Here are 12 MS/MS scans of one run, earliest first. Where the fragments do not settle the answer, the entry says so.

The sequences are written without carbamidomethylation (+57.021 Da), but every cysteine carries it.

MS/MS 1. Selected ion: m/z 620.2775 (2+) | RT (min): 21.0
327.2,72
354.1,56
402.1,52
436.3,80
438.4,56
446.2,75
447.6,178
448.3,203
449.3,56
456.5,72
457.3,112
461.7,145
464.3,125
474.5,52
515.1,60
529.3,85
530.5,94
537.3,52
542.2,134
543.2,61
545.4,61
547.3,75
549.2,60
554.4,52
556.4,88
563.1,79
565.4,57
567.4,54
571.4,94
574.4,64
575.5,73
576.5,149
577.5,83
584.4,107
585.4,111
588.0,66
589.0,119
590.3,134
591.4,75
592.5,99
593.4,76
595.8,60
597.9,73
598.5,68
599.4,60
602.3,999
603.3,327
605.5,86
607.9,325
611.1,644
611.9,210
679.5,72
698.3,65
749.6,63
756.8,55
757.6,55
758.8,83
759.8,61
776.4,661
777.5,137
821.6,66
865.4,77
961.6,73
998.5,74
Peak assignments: none made
What it could be: unknown

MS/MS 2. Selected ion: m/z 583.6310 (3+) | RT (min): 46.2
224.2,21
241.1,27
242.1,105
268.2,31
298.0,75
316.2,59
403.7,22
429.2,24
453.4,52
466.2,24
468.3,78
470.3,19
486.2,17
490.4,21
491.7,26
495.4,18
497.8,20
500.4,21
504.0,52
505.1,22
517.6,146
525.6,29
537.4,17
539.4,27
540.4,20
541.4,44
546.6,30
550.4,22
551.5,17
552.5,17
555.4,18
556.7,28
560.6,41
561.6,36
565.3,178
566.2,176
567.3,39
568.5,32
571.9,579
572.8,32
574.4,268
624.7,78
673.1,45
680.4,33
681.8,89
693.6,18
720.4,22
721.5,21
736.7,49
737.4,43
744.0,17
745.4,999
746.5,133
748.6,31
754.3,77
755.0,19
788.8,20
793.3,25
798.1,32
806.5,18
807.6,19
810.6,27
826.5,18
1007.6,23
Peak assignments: 745.4 -> b13-H2O++; 574.4 -> y10++; 565.3 -> y10-H2O++; 517.6 -> y9++; 242.1 -> y2+; 681.8 -> y12++; 754.3 -> b13++; 453.4 -> y8++; 798.1 -> b14++; 241.1 -> b2-NH3+; 403.7 -> y7++; 224.2 -> y2-H2O+; 806.5 -> y7+
What it could be:
- QEENTIEVVR[+10.0083]PSDSK[+8.0142] | very high
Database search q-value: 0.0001
From protein: Large ribosomal subunit protein uL6 (rplF, A6QJ77)
Order not fixed by the main ion series: Q1-E3, N4-T5, V9-D13

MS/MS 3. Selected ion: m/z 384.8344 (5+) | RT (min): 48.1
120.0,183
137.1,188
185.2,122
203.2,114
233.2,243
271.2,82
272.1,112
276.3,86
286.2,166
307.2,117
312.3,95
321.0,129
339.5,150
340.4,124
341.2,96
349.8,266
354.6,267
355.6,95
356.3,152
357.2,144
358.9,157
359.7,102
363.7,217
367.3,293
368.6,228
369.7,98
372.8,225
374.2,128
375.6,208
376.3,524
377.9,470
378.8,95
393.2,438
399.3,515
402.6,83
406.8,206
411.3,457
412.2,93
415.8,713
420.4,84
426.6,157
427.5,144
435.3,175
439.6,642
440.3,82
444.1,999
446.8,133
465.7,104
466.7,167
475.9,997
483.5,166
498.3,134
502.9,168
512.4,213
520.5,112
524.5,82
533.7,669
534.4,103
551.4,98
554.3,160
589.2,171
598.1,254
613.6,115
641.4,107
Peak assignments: 533.7 -> y9++; 399.3 -> y10+++; 598.1 -> y10++; 233.2 -> a2+; 120.0 -> imm F; 483.5 -> y8++
What it could be:
- FIK[+8.0142]ESIQTLK[+8.0142]PVNDK[+8.0142]K[+8.0142] | high
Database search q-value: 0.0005
From protein: 5-methyltetrahydrofolate-homocysteine methyltransferase (metH, A0A0H3KAS5)
Order not fixed by the main ion series: F1-I6, L9-K16

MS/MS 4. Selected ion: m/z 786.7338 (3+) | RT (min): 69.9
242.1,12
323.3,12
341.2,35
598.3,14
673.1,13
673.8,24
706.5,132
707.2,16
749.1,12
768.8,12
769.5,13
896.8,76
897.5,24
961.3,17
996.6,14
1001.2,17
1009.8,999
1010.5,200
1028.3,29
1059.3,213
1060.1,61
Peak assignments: 1009.8 -> y17++; 896.8 -> y15++; 341.2 -> b3+
What it could be:
- GK[+8.0142]FLIQM[+15.9949]NGDIDDATFNK[+8.0142]YK[+8.0142] | low

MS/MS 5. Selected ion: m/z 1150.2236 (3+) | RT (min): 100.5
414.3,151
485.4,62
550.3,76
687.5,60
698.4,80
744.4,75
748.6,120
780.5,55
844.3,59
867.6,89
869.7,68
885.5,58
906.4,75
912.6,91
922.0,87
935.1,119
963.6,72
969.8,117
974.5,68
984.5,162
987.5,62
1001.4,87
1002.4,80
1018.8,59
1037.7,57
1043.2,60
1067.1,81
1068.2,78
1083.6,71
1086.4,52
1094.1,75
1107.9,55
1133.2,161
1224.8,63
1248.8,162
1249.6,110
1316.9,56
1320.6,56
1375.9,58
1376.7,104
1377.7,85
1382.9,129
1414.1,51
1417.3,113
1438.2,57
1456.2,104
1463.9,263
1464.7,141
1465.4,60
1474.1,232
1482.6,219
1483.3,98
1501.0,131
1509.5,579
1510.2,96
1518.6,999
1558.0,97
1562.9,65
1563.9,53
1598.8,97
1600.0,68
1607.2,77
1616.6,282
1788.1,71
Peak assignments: 1518.6 -> b29++; 1509.5 -> b29-H2O++; 1616.6 -> b31++; 1474.1 -> b28-NH3++ or b28-H2O++; 1482.6 -> b28++; 1133.2 -> y23++; 414.3 -> y4+; 1382.9 -> b26++; 1417.3 -> b27-H2O++; 1558.0 -> b30-H2O++; 1607.2 -> b31-H2O++; 485.4 -> y5+; 1037.7 -> b9-H2O+; 1320.6 -> y13+
What it could be:
- TIVFNTNHQELDGSETVVSGASCTTN[+0.9840]SLAPVAK | moderate
- TIVFN[+0.9840]TNHQELDGSETVVSGASCTTNSLAPVAK | very low
The site of the modification is ambiguous.

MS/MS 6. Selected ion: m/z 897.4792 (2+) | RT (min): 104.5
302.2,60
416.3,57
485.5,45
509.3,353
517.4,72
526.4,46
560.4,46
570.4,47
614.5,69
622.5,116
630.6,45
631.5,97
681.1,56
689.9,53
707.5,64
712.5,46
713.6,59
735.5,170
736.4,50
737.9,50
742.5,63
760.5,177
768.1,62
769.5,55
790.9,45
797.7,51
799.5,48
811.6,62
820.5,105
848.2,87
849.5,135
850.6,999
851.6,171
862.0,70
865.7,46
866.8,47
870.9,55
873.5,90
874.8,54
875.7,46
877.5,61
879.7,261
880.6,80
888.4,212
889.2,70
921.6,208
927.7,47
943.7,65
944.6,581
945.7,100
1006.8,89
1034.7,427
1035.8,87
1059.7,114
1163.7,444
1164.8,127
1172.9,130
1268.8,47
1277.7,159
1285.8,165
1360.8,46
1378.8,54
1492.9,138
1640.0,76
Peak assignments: 850.6 -> b7+; 944.6 -> y8+; 1163.7 -> b10+; 1034.7 -> b9+; 509.3 -> b4+; 888.4 -> precursor-H2O++; 921.6 -> b8+; 760.5 -> y6+; 851.6 -> b7+ 13C; 735.5 -> b6+; 1285.8 -> y11+; 1277.7 -> b11+; 1492.9 -> b13+; 1172.9 -> y10+; 1164.8 -> b10+ 13C; 622.5 -> b5+; 1059.7 -> y9+; 820.5 -> b14++; 945.7 -> y8+ 13C; 631.5 -> y5+; 873.5 -> y7+; 1006.8 -> a9+; 1035.8 -> b9+ 13C; 848.2 -> y14++; 1640.0 -> b14+; 517.4 -> y4+; 614.5 -> y5-NH3+; 707.5 -> a6+; 742.5 -> y6-H2O+; 302.2 -> y2+; 416.3 -> y3+; 1378.8 -> b12+; 736.4 -> b6+ 13C; 1268.8 -> y11-NH3+; 927.7 -> y8-NH3+; 1360.8 -> b12-H2O+
What it could be:
- VR[+10.0083]QDILDAIENTNFK[+8.0142] | very high
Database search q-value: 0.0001
From protein: Isoleucine--tRNA ligase (ileS, A6QG93)
Order not fixed by the main ion series: R2-D4

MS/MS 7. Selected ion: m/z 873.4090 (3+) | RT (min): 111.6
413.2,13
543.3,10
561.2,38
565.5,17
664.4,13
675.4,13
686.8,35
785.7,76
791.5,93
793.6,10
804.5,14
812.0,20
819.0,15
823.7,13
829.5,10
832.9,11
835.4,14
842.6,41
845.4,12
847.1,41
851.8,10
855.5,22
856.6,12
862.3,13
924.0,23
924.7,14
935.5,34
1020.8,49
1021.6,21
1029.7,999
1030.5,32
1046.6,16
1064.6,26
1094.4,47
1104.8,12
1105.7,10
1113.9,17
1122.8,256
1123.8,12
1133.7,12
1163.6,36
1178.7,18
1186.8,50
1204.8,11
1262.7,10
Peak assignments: 1029.7 -> y17++; 1122.8 -> y19++; 791.5 -> y20+++; 1186.8 -> y20++; 1020.8 -> y17-H2O++; 1094.4 -> y18++; 842.6 -> y14++; 561.2 -> b5+; 686.8 -> y17+++; 935.5 -> b8+; 924.0 -> y15++
What it could be:
- DMQGEPNYSSQIAYEIDK[+8.0142]EVQR[+10.0083] | high
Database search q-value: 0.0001
From protein: ATP-dependent zinc metalloprotease FtsH (ftsH, A0A0H3KEJ6)
Order not fixed by the main ion series: D1-M2, P6-N7, S9-R22

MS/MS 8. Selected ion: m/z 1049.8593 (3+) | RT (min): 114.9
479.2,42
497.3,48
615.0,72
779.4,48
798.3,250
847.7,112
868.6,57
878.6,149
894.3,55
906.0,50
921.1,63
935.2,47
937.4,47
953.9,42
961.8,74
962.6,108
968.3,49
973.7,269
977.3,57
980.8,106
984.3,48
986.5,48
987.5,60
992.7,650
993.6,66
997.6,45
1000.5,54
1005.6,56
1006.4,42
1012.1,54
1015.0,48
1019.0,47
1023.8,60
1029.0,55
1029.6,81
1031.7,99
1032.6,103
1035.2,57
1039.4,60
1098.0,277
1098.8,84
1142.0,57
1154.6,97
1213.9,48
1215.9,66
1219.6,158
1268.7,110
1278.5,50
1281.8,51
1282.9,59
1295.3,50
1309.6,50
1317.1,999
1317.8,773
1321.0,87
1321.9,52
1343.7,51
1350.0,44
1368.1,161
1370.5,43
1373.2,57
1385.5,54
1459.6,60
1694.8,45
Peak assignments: 1317.1 -> y24++; 992.7 -> y28+++; 1098.0 -> y20++; 973.7 -> y27+++; 798.3 -> y14++; 1368.1 -> y25++; 878.6 -> y24+++; 847.7 -> y15++; 1268.7 -> y23++; 962.6 -> y17++; 497.3 -> b6-H2O+; 1019.0 -> y18++; 1694.8 -> y15+
What it could be:
- TAGPSTPVEITGINDVPQ[+0.9840]AGDRFVVFSDEK | very low
- TAGPSTPVEITGIN[+0.9840]DVPQAGDRFVVFSDEK | very low
The site of the modification is ambiguous.

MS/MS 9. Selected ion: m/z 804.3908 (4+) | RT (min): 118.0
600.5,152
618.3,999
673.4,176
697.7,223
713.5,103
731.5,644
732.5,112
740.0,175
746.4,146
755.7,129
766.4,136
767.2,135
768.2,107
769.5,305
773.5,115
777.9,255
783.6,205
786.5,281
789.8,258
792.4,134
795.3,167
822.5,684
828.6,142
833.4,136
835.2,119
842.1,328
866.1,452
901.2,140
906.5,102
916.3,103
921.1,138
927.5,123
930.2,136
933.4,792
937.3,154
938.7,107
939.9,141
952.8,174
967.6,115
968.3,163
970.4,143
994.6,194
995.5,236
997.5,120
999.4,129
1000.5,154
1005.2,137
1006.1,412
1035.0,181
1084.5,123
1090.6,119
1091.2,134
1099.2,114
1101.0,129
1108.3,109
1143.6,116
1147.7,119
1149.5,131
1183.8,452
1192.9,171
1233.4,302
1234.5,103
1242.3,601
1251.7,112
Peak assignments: 618.3 -> y6+; 933.4 -> y24+++; 731.5 -> y7+; 1242.3 -> b21++; 1183.8 -> b20-H2O++; 1006.1 -> y26+++; 842.1 -> y15++; 999.4 -> b9+; 1084.5 -> b18++; 1143.6 -> y20++; 732.5 -> y7+ 13C; 1108.3 -> y19++
What it could be:
- VVSMPNWNAFEQQSEEYKESVIPSSVTK picked at isotope +1 | high
From protein: Transketolase (tkt, P66962)
Order not fixed by the main ion series: S3-M4, P5-N8, F10-Q13, S14-K18, E19-V21, P23-K28

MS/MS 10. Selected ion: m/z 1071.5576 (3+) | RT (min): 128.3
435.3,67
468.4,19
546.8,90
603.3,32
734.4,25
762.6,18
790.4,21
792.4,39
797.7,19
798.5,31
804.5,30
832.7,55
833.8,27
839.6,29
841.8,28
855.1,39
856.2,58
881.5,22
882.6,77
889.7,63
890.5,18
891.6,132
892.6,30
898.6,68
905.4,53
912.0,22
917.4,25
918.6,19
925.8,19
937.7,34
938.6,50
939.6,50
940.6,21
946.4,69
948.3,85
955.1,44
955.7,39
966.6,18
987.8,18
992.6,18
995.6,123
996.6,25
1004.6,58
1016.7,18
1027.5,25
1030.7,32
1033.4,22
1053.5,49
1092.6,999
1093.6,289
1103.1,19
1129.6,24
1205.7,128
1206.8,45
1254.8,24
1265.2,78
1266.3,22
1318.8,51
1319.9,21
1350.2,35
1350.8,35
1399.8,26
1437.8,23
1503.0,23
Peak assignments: 1092.6 -> y10+; 1093.6 -> y10+ 13C; 1205.7 -> y11+; 995.6 -> y9+; 546.8 -> b11++ or y10++; 948.3 -> b18++; 1265.2 -> y23++; 435.3 -> y3+; 856.2 -> b16++; 1318.8 -> y12+; 938.6 -> y8+; 1206.8 -> y11+ 13C; 955.7 -> b10+; 1350.2 -> y25++; 937.7 -> b10-H2O+; 798.5 -> b15++; 1399.8 -> y26++; 996.6 -> y9+ 13C; 734.4 -> y6+; 1503.0 -> y14+; 881.5 -> y7+; 1319.9 -> y12+ 13C
What it could be:
- VTVDVGIAEAK[+8.0142]PEDYDALLIPGGFSPDHLR[+10.0083] | very high
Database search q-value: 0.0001
From protein: Uncharacterized protein SAV1875 (SAV1875, P0A0K0)
Order not fixed by the main ion series: V1-D4, G6-I7, A8-A10, K11-Y15, A17-L18, S25-D27, H28-R30

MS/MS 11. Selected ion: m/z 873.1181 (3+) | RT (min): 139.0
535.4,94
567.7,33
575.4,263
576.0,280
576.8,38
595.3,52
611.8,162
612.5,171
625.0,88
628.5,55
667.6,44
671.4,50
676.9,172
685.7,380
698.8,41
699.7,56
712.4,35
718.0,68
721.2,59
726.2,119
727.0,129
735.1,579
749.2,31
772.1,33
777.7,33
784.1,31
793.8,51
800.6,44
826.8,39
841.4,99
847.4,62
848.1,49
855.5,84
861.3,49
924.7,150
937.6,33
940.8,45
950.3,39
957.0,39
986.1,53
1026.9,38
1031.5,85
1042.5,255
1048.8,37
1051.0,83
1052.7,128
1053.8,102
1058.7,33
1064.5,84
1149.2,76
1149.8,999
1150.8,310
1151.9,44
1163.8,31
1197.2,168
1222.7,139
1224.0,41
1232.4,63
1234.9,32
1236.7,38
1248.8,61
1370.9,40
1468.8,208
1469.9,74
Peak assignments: 1149.8 -> y11+; 735.1 -> b13++; 685.7 -> b12++; 1150.8 -> y11+ 13C; 575.4 -> y11++; 1042.5 -> b19++; 1468.8 -> b13+; 611.8 -> b11++; 924.7 -> y8+; 1222.7 -> b11+; 1052.7 -> y10+; 1053.8 -> y10+ 13C; 841.4 -> y16++; 535.4 -> y5+; 625.0 -> y12++; 1469.9 -> b13+ 13C; 1248.8 -> y12+; 595.3 -> b5+; 777.7 -> y7+; 937.6 -> b8+
What it could be:
- HDVNEDNIDVAFVPGAFEIPLVAK[+8.0142] | high
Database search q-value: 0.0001
From protein: 6,7-dimethyl-8-ribityllumazine synthase (ribH, A6QHU9)
Order not fixed by the main ion series: H1-E5, D6-I8, D9-A11, G15-A16, E18-I19, P20-K24

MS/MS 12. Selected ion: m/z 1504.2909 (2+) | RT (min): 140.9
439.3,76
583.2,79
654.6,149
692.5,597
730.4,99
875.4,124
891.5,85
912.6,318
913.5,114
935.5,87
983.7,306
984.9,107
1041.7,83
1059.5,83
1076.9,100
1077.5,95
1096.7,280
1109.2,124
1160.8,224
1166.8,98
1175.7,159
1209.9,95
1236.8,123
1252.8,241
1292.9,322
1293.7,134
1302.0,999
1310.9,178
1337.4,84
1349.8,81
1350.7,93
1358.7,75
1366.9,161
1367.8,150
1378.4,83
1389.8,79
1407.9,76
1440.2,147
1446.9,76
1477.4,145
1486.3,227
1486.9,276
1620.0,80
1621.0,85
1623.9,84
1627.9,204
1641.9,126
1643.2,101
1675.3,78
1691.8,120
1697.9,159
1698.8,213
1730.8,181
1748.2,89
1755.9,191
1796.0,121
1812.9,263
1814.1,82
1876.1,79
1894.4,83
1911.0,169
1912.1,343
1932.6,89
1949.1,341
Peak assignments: 1302.0 -> y25++; 692.5 -> y6+; 1912.1 -> b18+; 1949.1 -> y18+; 1292.9 -> y25-H2O++ or b12-H2O+; 912.6 -> y8+; 983.7 -> y9+; 1096.7 -> y10+; 1812.9 -> b17+ or y17+; 1252.8 -> y12+; 1755.9 -> b16+; 1366.9 -> y13+; 1697.9 -> y16+; 1367.8 -> y13+ 13C; 1641.9 -> b15+; 1796.0 -> y17-NH3+ or b17-NH3+; 913.5 -> y8+ 13C; 984.9 -> y9+ 13C; 1209.9 -> y23++; 1623.9 -> b15-H2O+; 1041.7 -> b10-H2O+; 1059.5 -> b10+; 1358.7 -> y26++
What it could be:
- EYIPSVEAGLK[+8.0142]DAMENGVLAGYPLIDVK[+8.0142] | very high
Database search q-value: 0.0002
From protein: Elongation factor G (fusA, A6QEJ9)
Order not fixed by the main ion series: E1-Y2, P4-S5, V6-L10, K11-D12, A13-E15, G17-V18, G21-Y22, P23-K28

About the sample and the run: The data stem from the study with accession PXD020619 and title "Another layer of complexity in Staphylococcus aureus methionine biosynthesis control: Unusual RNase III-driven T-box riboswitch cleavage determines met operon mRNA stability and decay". This one is from Staphylococcus aureus subsp. aureus str. Newman. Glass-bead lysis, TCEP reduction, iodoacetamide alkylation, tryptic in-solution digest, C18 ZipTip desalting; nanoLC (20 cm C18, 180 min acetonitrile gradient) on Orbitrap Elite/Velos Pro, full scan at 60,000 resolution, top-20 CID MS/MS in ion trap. Proteins were digested with trypsin. Which fragmentation method? CID. Fragment tolerance: 0.5 m/z.